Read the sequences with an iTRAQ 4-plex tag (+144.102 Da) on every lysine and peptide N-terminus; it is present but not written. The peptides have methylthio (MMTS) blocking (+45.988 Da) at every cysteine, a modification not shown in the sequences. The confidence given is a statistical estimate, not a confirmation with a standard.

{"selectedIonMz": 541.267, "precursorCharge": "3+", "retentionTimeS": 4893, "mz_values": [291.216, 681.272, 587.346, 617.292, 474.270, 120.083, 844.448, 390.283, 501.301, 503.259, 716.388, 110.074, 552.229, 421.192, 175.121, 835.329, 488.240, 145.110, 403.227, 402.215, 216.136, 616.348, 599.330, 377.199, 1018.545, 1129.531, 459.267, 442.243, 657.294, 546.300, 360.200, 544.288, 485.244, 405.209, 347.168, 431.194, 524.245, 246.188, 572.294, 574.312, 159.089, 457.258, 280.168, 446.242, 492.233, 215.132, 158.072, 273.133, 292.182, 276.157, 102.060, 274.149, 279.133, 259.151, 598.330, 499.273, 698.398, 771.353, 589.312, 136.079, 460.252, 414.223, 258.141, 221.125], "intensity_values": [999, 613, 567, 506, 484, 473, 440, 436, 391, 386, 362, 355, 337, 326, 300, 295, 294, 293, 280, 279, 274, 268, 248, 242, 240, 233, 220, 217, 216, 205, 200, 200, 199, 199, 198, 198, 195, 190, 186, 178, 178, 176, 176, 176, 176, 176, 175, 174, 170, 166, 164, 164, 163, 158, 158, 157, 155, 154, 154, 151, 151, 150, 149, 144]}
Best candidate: M(+15.99)EMEPGAELALDR, probability 0.80; else MEM(+15.99)EPGAELALDR, probability 0.05
These differ only in where the modification sits.
From protein: Large ribosomal subunit protein bL21 (rplU, B5ELU4)
Taxon: Acidithiobacillus ferrooxidans
Ion assignments (first sequence):
  175.121 y1
  403.227 y3
  474.270 y4
  587.346 y5
  716.388 y6
  844.448 y8
  421.192 b2
  552.229 b3
  681.272 b4
  835.329 b6
  414.223 y8-NH3++
  657.294 y12-NH3++
  145.110 cleaved tag

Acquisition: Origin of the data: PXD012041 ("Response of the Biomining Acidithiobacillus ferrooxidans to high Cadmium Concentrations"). The sample originates from Acidithiobacillus ferrooxidans ATCC 53993. Experimental condition: strain: ATCC 53993; material: cells; itraq mix: control (114), adapted to 100 mM CdSO4 (115), 60 min shock in 75 mM CdSO4 (116). The peptides come from proteins digested with trypsin. Source instrument: TripleTOF 5600.